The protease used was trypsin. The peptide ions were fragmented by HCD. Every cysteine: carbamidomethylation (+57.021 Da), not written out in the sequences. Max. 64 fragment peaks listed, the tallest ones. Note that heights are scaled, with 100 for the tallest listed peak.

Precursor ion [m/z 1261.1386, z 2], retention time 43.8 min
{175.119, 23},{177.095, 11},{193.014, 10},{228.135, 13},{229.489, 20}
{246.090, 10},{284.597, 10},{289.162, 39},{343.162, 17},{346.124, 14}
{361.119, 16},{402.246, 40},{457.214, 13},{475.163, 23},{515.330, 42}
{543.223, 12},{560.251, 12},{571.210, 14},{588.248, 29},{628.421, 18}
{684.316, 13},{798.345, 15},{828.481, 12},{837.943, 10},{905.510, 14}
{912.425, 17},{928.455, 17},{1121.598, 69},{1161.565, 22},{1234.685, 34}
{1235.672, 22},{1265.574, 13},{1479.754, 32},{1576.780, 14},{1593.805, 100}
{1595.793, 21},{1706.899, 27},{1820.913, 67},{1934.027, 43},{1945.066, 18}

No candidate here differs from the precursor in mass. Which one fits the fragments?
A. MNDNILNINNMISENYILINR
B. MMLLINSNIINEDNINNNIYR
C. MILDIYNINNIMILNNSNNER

A, namely MNDNILNINNMISENYILINR. Number of matched b and y ions: 18 for A, 1 for B and 1 for C.

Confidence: very high, 99%
Annotated peaks: y_1 (175.119) | int. NI (228.135) | b_2 (246.090) | y_2 (289.162) | int. DNI (343.162) | b_3 (361.119) | y_3 (402.246) | b_4 (475.163) | y_4 (515.330) | a_5 (560.251) | b_5-NH3 (571.210) | b_5 (588.248) | y_5 (628.421) | b_7-NH3 (798.345) | y_7 (905.510) | b_8 (928.455) | y_9 (1121.598) | y_10 (1234.685) | y_12 (1479.754) | y_13-NH3 (1576.780) | y_13 (1593.805) | y_14 (1706.899) | y_15 (1820.913) | y_16 (1934.027)